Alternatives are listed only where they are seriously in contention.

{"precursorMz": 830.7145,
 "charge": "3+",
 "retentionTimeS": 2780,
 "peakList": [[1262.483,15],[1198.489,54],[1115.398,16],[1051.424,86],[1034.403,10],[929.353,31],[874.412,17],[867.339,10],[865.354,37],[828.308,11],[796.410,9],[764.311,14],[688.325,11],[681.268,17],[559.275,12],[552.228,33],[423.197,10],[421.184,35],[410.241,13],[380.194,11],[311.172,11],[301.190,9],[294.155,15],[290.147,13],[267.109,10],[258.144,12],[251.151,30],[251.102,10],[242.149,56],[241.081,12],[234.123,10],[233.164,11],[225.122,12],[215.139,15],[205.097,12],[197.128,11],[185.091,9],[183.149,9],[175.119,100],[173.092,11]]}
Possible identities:
- IQSVKTEAEELFGETM[Oxidation]EMMDR 99%
PTMs: oxidation on M16
Theoretical neutral mass: 2489.1124 Da
Share of listed intensity explained: 57%
Bonds covered: 10 of 20
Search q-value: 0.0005
Residues the ladder does not order: I1-Q2, S3-L11, G13-E14
Fragment matches: y1 175.119 | b2 242.149 | y10-CH4SO 1198.489 | y7-CH4SO 865.354 | y3 421.184 | y4 552.228 | y7 929.353 | y5 681.268 | y9 1115.398 | y10 1262.483 | y2 290.147 | b4-H2O 410.241 | b2-NH3 225.122 | int FG 205.097 | b3-H2O 311.172 | y6 828.308 | a3 301.190

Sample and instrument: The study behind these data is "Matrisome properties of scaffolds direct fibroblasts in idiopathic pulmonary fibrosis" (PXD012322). Biological source: Homo sapiens. Sample details: clinical group: healthy. The sample was digested using trypsin. Instrument used: Q Exactive. Fragmentation used: HCD.